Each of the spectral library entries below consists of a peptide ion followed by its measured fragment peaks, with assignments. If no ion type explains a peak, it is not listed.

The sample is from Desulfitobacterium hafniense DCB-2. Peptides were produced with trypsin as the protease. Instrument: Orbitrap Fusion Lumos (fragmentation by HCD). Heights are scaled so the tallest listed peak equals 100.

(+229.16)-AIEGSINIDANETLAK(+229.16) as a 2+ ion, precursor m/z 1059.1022
200.14 4 (IN-CO internal); 228.14 5 (IN internal); 230.17 100 (intact tag); 244.09 3 (NE internal); 273.21 25 (a1)
301.21 56 (b1); 376.28 42 (y1); 386.30 13 (a2); 414.29 26 (b2); 447.31 22 (y2)
515.34 8 (a3); 543.34 29 (b3); 560.40 12 (y3); 600.36 17 (b4); 659.40 16 (a5)
661.45 15 (y4); 669.38 6 (b5-H2O); 687.39 34 (b5); 772.48 8 (y5-H2O); 782.47 4 (b6-H2O)
790.49 3 (y5); 800.47 16 (b6); 886.52 5 (y6-H2O); 896.51 3 (b7-H2O); 904.53 7 (y6)
914.52 24 (b7); 975.57 11 (y7); 976.57 11 (y7 isotope); 1027.60 8 (b8); 1028.60 8 (b8 isotope)
1090.60 5 (y8); 1142.63 16 (b9); 1143.63 20 (b9 isotope); 1213.67 4 (b10); 1214.67 5 (b10 isotope)
1317.72 3 (y10); 1327.71 2 (b11); 1328.71 4 (b11 isotope)
Confidence: very strong, 99%

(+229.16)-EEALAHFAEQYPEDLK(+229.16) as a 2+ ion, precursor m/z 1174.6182
110.07 15 (H immonium); 209.10 7 (AH internal); 230.17 54 (intact tag); 257.14 7 (HF-CO internal); 285.14 11 (HF internal)
322.19 5 (LAH internal); 329.15 3 (AEQ internal); 331.22 10 (a1); 342.13 10 (PED internal); 356.17 9 (AHF internal)
359.21 24 (b1); 376.28 34 (y1); 460.26 14 (a2); 485.22 5 (HFAE internal); 488.26 58 (b2)
489.36 69 (y2); 531.30 16 (a3); 559.29 80 (b3); 604.39 14 (y3); 644.38 20 (a4)
672.38 84 (b4); 715.42 11 (y4-H2O); 733.43 4 (y4); 743.42 100 (b5); 812.47 4 (y5-H2O)
830.48 75 (y5); 852.48 22 (a6); 880.48 44 (b6); 993.55 16 (y6); 999.55 9 (a7)
1027.54 21 (b7); 1098.58 11 (b8); 1104.59 5 (y7-NH3); 1105.58 6 (y7-NH3 isotope); 1121.61 6 (y7)
1227.62 12 (b9); 1228.63 13 (b9 isotope); 1250.65 4 (y8); 1251.65 4 (y8 isotope); 1321.69 9 (y9)
1322.69 11 (y9 isotope); 1355.68 11 (b10); 1356.68 14 (b10 isotope); 1468.76 7 (y10); 1469.75 9 (y10 isotope)
1518.74 4 (b11); 1519.75 4 (b11 isotope)
Confidence: very strong, 99%

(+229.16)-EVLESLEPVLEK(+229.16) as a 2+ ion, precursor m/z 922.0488
169.13 8 (PV-CO internal); 185.17 2 (VL-CO internal); 197.13 8 (PV internal); 201.12 2 (SL internal); 213.16 3 (VL internal)
230.17 76 (intact tag); 243.13 5 (LE internal); 310.21 5 (PVL internal); 312.16 5 (LES-H2O internal); 330.17 5 (LES internal)
331.22 29 (a1); 359.21 84 (b1); 376.28 46 (y1); 430.29 24 (a2); 439.26 6 (LEPV internal)
458.28 68 (b2); 487.31 4 (y2-H2O); 505.32 31 (y2); 543.37 10 (a3); 571.37 46 (b3)
618.41 39 (y3); 672.42 13 (a4); 700.41 65 (b4); 717.47 6 (y4); 759.45 10 (a5)
769.43 21 (b5-H2O); 787.44 68 (b5); 796.52 3 (y5-H2O); 814.53 100 (y5); 872.53 14 (a6)
882.52 20 (b6-H2O); 900.53 31 (b6); 913.04 6 (precursor-H2O++); 925.56 9 (y6-H2O); 943.57 18 (y6)
1001.58 11 (a7); 1011.56 5 (b7-H2O); 1029.57 71 (b7); 1056.65 10 (y7); 1126.62 8 (b8)
1143.69 18 (y8); 1197.70 2 (a9); 1225.69 9 (b9); 1254.72 3 (y9-H2O); 1272.73 12 (y9)
1338.78 3 (b10); 1385.81 9 (y10); 1467.82 3 (b11); 1484.88 4 (y11)
Confidence: very strong, 99%

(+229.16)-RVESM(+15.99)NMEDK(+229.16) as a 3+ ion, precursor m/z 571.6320
104.05 12 (M immonium); 230.17 56 (intact tag); 307.70 18 (b3++); 351.21 9 (b4++); 376.28 54 (y1)
468.32 12 (b2-NH3); 481.75 8 (b6++); 491.31 65 (y2); 550.30 100 (precursor-CH4SO+++); 597.36 15 (b3-NH3)
602.34 16 (y3-H2O); 620.35 54 (y3); 684.39 12 (b4-NH3); 701.42 9 (b4); 751.39 23 (y4)
865.43 14 (y5); 898.50 15 (b6-CH4SO); 1158.58 7 (b8-CH4SO); 1273.61 8 (b9-CH4SO)
Confidence: very strong, 99%

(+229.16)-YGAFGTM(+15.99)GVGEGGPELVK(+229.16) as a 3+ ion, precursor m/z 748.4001
120.08 11 (F immonium); 136.08 7 (Y immonium); 155.08 6 (GP internal); 187.07 7 (GE internal); 199.11 8 (PE-CO internal)
205.07 4 (M(+15.99)G internal); 212.10 5 (GGP internal); 227.10 22 (PE internal); 230.17 65 (intact tag); 244.09 5 (GEG internal)
284.12 7 (GPE internal); 340.19 8 (PEL internal); 341.15 7 (EGGP internal); 365.24 6 (a1); 376.28 100 (y1)
393.24 6 (b1); 450.26 12 (b2); 475.35 51 (y2); 493.30 8 (a3); 521.29 30 (b3)
588.43 30 (y3); 640.37 11 (a4); 668.36 23 (b4); 717.47 13 (y4); 725.38 22 (b5)
798.44 11 (a6); 808.42 25 (b6-H2O); 814.52 22 (y5); 826.43 23 (b6); 871.55 10 (y6)
909.47 7 (b7-CH4SO); 928.57 15 (y7); 966.49 18 (b8-CH4SO); 973.47 10 (b7); 1030.49 14 (b8)
1065.56 6 (b9-CH4SO); 1114.63 12 (y9)
Confidence: very strong, 99%